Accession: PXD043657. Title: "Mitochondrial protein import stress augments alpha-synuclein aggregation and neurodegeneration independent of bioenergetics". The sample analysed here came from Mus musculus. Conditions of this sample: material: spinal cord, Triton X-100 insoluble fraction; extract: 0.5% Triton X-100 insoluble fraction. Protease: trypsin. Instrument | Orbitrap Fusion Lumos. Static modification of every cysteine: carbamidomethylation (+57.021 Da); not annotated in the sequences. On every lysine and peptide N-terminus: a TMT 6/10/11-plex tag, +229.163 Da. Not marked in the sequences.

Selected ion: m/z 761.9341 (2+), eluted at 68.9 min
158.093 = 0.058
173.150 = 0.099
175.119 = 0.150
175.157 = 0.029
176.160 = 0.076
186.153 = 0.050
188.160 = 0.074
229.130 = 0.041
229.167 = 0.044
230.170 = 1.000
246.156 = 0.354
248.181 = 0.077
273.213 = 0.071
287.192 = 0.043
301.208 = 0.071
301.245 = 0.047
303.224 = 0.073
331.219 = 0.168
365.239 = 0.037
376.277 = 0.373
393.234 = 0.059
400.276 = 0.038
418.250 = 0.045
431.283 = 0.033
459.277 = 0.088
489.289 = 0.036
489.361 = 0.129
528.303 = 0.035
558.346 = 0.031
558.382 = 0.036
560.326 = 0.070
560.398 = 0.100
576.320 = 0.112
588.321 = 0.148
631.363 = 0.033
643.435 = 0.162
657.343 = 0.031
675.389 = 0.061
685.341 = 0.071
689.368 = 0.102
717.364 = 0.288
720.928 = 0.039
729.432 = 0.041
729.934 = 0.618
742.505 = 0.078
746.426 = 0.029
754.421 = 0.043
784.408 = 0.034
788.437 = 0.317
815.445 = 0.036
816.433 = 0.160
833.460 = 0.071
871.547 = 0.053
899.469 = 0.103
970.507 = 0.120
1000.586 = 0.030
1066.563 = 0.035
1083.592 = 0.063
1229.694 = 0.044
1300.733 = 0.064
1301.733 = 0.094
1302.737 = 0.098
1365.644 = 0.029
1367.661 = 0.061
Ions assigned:
376.277 y1
489.361 y2
560.398 y3
331.219 b1
459.277 b2
588.321 b3
717.364 b4
816.433 b5
643.435 y4-CH4SO
742.505 y5-CH4SO
871.547 y6-CH4SO
1000.586 y7-CH4SO
899.469 b6-CH4SO
970.507 b7-CH4SO
1083.592 b8-CH4SO
303.224 a1
431.283 a2
560.326 a3
689.368 a4
788.437 a5
729.934 parent-CH4SO²⁺
230.170 intact tag
Putative peptide: TQEEVM(ox)ALK - almost certain
PTMs: oxidation on M6
Chemical formula: C60[13C]8H117N13[15N]2O21S
Explained intensity: 62%
Protein's organism: Mus musculus
Stretches of unproven order: none